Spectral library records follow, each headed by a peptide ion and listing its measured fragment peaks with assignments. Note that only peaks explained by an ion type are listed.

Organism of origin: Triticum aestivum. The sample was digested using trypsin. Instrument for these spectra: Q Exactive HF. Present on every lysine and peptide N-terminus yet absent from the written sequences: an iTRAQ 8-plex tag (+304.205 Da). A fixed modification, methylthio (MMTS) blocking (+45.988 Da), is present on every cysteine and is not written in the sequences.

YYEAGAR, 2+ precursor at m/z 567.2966
112.087;296 = Imm-R-NH3
136.076;449 = Imm-Y
158.092;465 = y1-NH3
175.119;1000 = y1
229.129;163 = y2-NH3
246.156;84 = y2
286.150;192 = y3-NH3
303.176;99 = y3
305.210;191 = whole tag
357.187;158 = y4-NH3
374.214;634 = y4
421.171;68 = internal YEAG
440.277;118 = a1
468.273;469 = b1
503.256;89 = y5
603.341;83 = a2
631.332;156 = b2
648.303;74 = y6-H2O
666.320;577 = y6
760.379;300 = b3
888.435;116 = b5
959.465;99 = b6
ID confidence: 99%

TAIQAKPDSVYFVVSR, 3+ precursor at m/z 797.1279
136.075;177 = Imm-Y
175.119;422 = y1
305.211;365 = whole tag
477.294;261 = b2
590.379;362 = b3
607.351;206 = y5
611.390;479 = b6++
770.413;190 = y6
791.118;172 = precursor-H2O+++
869.484;177 = y7
956.514;623 = y8
1168.603;1000 = y10
1600.893;181 = y11
ID confidence: 99%

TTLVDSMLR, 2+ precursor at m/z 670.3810
104.053;86 = Imm-M
112.087;68 = Imm-R-NH3
158.092;112 = y1-NH3
175.119;589 = y1
271.176;127 = y2-NH3
288.202;70 = y2
302.135;48 = internal VDS
305.210;122 = whole tag
316.096;41 = internal DSM-H2O
334.107;36 = internal DSM
406.255;112 = b1
419.245;51 = y3
489.292;44 = b2-H2O
506.275;1000 = y4
602.376;40 = b3-H2O
620.388;140 = b3
621.301;134 = y5
661.373;215 = precursor-H2O++
719.456;74 = b4
720.371;121 = y6
816.466;37 = b5-H2O
833.452;171 = y7
834.481;236 = b5
903.501;69 = b6-H2O
921.518;109 = b6
934.499;353 = y8
1034.540;70 = b7-H2O
1052.551;61 = b7
1165.627;51 = b8
ID confidence: 99%